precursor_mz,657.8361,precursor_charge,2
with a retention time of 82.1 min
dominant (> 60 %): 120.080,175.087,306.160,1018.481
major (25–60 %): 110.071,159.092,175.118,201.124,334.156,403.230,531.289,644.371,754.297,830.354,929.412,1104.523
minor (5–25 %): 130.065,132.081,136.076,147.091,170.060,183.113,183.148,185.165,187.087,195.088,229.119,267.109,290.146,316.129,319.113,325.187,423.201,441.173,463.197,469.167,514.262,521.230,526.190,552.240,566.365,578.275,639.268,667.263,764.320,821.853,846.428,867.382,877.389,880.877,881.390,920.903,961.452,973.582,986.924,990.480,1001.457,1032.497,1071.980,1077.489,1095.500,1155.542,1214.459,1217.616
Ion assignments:
175.118	y1+ +R
521.230	y3+ +WC(+57.02)
764.320	y5+ +QD
877.389	y6+ +L
990.480	y7+ +L
1104.523	y8+ +N
1217.616	y9+ +L
325.187	b3+ +PLN
183.148	a2+
159.092	imm W
Best candidate: PLNLLQDWC(+57.02)R
Confidence: 99%
Mods: carbamidomethylation on C9 | Chemical formula: C58H91N17O16S | Precursor mass error: +2.0 ppm | Backbone bonds with an ion: 7 of 9 | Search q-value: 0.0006 | Protein match: PNMA family member 3 (Pnma3, D3Z8Y9) | Protein's organism: Rattus norvegicus | Residues whose order the peaks leave open: Q6-D7, W8-C9

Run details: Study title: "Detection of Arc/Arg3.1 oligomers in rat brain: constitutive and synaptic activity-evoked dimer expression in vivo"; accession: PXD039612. In terms of species, the sample is from Rattus norvegicus. The peptides come from proteins digested with trypsin. For these measurements the instrument was Orbitrap Exploris 480 and fragmentation was done by HCD.